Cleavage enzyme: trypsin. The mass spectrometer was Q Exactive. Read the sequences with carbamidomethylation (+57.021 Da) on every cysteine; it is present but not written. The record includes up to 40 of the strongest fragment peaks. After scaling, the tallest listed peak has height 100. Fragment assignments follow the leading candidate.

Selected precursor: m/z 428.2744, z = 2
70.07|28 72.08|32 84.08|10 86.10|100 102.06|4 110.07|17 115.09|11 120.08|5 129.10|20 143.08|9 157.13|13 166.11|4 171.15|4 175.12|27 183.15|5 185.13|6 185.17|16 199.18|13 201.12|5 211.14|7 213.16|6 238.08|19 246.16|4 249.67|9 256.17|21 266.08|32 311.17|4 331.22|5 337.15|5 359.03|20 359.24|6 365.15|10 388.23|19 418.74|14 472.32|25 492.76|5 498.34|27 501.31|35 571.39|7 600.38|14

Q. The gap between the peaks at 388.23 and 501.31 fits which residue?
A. The residue matching the gap of 113.08 is leucine or isoleucine (L/I), residue mass 113.08.

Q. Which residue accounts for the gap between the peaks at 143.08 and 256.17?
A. Gap: 113.09 | Match: leucine or isoleucine (L/I) | Residue mass: 113.08

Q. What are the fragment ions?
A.
mz,ion
175.12,y1+ +R
388.23,y4+ +GGV
501.31,y5+ +I
600.38,y6+ +V
143.08,b2+ +AA
256.17,b3+ +L
115.09,a2+
157.13,internal AL-CO
185.13,internal AL
185.17,internal LV-CO
213.16,internal LV
72.08,imm V
86.10,imm L/I

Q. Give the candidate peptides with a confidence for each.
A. AALVIGGVR
P(correct): 99%

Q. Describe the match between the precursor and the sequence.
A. The m/z should be 428.2742 in theory, so the error is +0.5 ppm.